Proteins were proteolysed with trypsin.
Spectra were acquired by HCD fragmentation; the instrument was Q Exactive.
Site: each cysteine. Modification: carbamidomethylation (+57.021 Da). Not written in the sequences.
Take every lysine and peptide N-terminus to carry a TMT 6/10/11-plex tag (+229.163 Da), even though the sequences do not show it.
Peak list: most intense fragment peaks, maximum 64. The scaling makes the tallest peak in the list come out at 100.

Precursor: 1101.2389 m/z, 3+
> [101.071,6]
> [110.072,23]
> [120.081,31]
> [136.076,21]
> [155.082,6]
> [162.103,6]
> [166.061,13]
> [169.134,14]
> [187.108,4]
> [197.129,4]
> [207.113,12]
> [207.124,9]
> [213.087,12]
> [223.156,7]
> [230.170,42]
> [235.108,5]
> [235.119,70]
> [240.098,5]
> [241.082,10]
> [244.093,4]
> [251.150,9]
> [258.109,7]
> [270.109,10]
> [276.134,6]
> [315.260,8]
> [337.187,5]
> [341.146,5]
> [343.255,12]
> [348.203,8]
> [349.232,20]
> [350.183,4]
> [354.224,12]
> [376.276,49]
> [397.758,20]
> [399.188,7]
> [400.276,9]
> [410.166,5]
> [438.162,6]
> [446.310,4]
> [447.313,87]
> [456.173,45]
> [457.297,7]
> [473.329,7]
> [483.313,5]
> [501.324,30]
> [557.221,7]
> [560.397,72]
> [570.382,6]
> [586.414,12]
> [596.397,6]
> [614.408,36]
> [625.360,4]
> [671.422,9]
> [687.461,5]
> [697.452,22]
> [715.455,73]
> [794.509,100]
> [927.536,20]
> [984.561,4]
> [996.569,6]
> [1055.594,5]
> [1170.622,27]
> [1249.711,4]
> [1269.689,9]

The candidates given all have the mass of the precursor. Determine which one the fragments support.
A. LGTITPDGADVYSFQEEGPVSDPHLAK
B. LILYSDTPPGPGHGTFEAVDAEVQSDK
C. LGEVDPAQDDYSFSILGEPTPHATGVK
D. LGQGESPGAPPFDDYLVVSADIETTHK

Option A. Per candidate, the matched b and y ions number 20 for A, 2 for B, 3 for C and 3 for D.

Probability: 99%
Labelled peaks: immonium Q = 101.07, immonium H = 110.07, immonium F = 120.08, immonium Y = 136.08, int(GP) = 155.08, int(PV-CO) = 169.13, int(VS) = 187.11, int(PV) = 197.13, int(SF-CO) = 207.11, int(PH-CO) = 207.12, int(PD) = 213.09, int(HL-CO) = 223.16, cleaved tag = 230.17, int(SF) = 235.11, int(PH) = 235.12, int(QE-H2O) = 240.10, int(DGA) = 244.09, int(HL) = 251.15, int(QE) = 258.11, int(PDG) = 270.11, int(FQ) = 276.13, a1 = 315.26, int(PDGA) = 341.15, b1 = 343.26, int(PHL) = 348.20, y4²⁺ = 349.23, y1 = 376.28, y5²⁺ = 397.76, int(PVSD) = 399.19, b2 = 400.28, y2 = 447.31, int(PDGAD) = 456.17, a3 = 473.33, b3-H2O = 483.31, b3 = 501.32, y3 = 560.40, a4 = 586.41, b4-H2O = 596.40, b4 = 614.41, y10²⁺ = 625.36, a5 = 687.46, y4 = 697.45, b5 = 715.46, y5 = 794.51, b7 = 927.54, b8 = 984.56, y7 = 996.57, b9 = 1055.59, b10 = 1170.62, y10 = 1249.71, b11 = 1269.69